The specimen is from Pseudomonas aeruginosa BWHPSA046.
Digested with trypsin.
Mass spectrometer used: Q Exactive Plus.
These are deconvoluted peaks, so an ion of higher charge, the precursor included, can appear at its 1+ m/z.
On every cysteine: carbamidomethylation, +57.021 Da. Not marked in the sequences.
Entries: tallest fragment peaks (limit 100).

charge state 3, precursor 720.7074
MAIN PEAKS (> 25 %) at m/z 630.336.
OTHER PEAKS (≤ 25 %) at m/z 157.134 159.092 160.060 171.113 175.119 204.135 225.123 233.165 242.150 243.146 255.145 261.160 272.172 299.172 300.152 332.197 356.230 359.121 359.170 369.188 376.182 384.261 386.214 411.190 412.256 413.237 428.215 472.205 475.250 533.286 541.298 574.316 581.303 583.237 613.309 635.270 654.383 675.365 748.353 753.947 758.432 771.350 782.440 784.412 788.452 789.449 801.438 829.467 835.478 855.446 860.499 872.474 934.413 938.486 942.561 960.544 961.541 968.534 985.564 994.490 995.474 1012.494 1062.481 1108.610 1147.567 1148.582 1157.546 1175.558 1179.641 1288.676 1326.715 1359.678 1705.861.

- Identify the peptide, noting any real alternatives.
  IQGLELGADDYLAK[+43.0058]PFNPR
Estimated confidence: 0.90
Next best: none

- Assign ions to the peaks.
  171.11 = internal GL, 175.12 = y1, 225.12 = b2-NH3, 242.15 = b2, 243.15 = internal AK[+43.0058], 255.15 = y2-NH3, 272.17 = y2, 299.17 = b3, 356.23 = internal LAK[+43.0058], 359.12 = internal GADD, 359.17 = internal PFN, 369.19 = y3-NH3, 384.26 = a4, 386.21 = y3, 412.26 = b4, 413.24 = internal GLEL, 428.22 = internal QGLE, 533.29 = y4, 541.30 = b5, 613.31 = y5-NH3, 630.34 = y5, 654.38 = b6, 782.44 = b8, 784.41 = y6-NH3, 801.44 = y6, 855.45 = y7-NH3, 872.47 = y7, 968.53 = y8-NH3, 985.56 = y8, 994.49 = b10-H2O, 995.47 = b10-NH3, 1012.49 = b10, 1147.57 = a11, 1157.55 = b11-H2O, 1175.56 = b11, 1359.68 = b13

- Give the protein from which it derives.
  DNA-binding dual transcriptional regulator OmpR (ompR_5, A0A072ZUN0), residues 98 to 116.

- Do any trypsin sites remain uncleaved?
  Missed cleavages: none.

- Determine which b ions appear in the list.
  b2, b3, b4, b5, b6, b8, b10, b11 and b13.

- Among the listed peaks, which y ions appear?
  y1, y2, y3, y4, y5, y6, y7 and y8.